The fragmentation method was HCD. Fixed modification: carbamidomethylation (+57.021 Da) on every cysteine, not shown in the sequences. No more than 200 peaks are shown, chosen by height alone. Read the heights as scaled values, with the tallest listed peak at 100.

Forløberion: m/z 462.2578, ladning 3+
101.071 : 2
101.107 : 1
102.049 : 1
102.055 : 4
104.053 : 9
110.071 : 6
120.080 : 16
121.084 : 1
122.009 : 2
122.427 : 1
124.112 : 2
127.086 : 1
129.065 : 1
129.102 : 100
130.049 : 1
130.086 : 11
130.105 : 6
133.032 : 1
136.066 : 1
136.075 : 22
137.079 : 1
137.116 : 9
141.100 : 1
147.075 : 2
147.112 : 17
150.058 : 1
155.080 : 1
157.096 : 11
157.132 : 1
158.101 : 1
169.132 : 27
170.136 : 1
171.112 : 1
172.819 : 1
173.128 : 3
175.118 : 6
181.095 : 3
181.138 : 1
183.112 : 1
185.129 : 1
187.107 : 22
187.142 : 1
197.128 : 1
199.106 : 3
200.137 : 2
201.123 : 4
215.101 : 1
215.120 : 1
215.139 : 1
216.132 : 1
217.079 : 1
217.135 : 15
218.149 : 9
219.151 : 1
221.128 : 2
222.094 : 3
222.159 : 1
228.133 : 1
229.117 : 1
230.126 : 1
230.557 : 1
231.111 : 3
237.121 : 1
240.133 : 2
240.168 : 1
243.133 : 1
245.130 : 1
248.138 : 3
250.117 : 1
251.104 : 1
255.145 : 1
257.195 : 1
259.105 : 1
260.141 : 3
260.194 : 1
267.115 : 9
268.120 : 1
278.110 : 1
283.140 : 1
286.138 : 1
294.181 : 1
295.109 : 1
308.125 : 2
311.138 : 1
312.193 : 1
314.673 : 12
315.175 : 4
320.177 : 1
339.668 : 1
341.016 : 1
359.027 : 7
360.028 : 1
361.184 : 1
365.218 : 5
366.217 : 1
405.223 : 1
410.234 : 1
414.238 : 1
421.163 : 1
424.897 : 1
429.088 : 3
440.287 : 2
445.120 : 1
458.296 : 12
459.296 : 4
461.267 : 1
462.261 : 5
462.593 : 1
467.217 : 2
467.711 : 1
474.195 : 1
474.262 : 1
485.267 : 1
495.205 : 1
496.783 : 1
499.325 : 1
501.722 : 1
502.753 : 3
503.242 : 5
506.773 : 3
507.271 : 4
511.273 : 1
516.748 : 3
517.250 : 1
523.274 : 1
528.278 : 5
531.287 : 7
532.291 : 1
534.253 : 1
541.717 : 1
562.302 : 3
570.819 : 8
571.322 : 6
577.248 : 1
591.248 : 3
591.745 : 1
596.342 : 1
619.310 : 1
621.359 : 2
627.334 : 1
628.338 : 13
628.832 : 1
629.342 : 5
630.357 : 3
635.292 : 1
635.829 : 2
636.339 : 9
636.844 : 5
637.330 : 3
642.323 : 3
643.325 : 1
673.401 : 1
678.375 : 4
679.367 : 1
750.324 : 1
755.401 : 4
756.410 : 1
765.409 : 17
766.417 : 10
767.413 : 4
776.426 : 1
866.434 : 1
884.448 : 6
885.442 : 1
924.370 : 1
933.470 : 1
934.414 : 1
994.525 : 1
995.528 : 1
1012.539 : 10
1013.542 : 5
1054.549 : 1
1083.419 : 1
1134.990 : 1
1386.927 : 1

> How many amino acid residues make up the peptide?
A total of 11 residues.

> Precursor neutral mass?
(m/z − 1.00728) × 3 = 1383.752 Da.

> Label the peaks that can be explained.
147.112  y1 +K
218.149  y2 +A
365.218  y3 +F
183.112  y3(2+)
528.278  y4 +Y
642.323  y5 +N
755.401  y6 +L
884.448  y7 +E
1012.539  y8 +K
506.773  y8(2+)
570.819  y9(2+) +K
636.339  y10(2+) +M
245.130  b2 +LM
630.357  b5 +KKE
129.102  y1-18
130.086  y1-17
200.137  y2-18
201.123  y2-17
866.434  y7-18
994.525  y8-18
995.528  y8-17
562.302  y9-17(2+)
627.334  y10-18(2+)
217.135  a2
485.267  internal-KELN
101.107  K immonium
102.055  E immonium
104.053  M immonium
120.080  F immonium
136.075  Y immonium
121.084  F immonium iso1
130.105  y1-18 iso1
137.079  Y immonium iso1
219.151  y2 iso1
571.322  y9(2+) iso1
636.844  y10(2+) iso1
643.325  y5 iso1
756.410  y6 iso1
1013.542  y8 iso1

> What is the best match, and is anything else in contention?
LMKKELNYFAK 99%

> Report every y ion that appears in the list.
y1, y2, y3, y4, y5, y6, y7, y8, y9 and y10.